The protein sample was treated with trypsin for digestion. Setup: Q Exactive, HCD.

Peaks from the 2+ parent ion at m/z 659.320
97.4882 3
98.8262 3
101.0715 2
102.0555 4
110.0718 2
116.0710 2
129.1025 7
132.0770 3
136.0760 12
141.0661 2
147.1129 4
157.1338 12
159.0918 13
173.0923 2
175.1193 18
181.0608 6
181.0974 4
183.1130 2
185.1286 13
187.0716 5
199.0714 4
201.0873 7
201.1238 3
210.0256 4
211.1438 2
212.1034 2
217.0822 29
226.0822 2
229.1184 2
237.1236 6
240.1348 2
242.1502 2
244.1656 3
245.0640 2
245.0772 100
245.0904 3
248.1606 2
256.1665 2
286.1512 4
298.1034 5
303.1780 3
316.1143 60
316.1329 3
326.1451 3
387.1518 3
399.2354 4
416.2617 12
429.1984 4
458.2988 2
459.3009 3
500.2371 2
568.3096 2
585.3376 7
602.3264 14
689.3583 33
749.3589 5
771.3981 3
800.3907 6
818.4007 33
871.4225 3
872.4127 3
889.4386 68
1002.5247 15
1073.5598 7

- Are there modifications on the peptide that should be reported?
  No, none to report.

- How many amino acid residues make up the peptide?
  12 residues.

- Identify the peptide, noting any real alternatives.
  - DEALAESGELQR [0.99]

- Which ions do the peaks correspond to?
  imm(Q) at 101.0715, imm(E) at 102.0555, internal AL-CO at 157.1338, internal EA-CO at 173.0923, y1 at 175.1193, internal AL at 185.1286, internal GE at 187.0716, internal EA at 201.0873, a2 at 217.0822, internal LQ at 242.1502, b2 at 245.0772, internal ALA at 256.1665, y2-NH3 at 286.1512, b3-H2O at 298.1034, y2 at 303.1780, b3 at 316.1143, y3-NH3 at 399.2354, y3 at 416.2617, b4 at 429.1984, b5 at 500.2371, y5 at 602.3264, y6 at 689.3583, y7-H2O at 800.3907, y7 at 818.4007, y8-H2O at 871.4225, y8-NH3 at 872.4127, y8 at 889.4386, y9 at 1002.5247, y10 at 1073.5598

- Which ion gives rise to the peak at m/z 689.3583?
  The peak at m/z 689.3583 is assigned to y6, which represents the last 6 residues (SGELQR), charge 1+.

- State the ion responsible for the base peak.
  That peak, m/z 245.0772, is b2: the first 2 residues (DE), charge 1+.